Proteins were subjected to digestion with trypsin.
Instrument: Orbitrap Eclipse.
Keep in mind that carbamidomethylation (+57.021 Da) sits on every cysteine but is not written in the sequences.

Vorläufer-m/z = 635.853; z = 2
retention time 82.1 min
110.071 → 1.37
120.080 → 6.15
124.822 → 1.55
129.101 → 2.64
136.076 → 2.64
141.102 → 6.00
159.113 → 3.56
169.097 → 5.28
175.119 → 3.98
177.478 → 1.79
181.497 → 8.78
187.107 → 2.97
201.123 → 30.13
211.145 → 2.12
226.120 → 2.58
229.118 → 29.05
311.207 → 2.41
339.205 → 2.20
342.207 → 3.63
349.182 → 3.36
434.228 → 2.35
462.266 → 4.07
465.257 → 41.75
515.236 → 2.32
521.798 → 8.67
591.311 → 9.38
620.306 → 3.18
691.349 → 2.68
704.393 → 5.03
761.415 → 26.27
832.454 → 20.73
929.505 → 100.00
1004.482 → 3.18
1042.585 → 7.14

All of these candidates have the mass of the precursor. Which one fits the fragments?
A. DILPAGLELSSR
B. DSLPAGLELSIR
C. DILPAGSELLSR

Answer: A
The number of matched b and y ions is 13 for A, 1 for B and 10 for C.

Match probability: 99%
Marked peaks:
141.102 → internal-PA-CO
169.097 → internal-PA
175.119 → y1
201.123 → a2
211.145 → internal-LP
226.120 → internal-PAG
229.118 → b2
339.205 → internal-LPAG
342.207 → b3
349.182 → y3
462.266 → y4
465.257 → y9^2+
521.798 → y10^2+
591.311 → y5
704.393 → y6
761.415 → y7
832.454 → y8
929.505 → y9
1042.585 → y10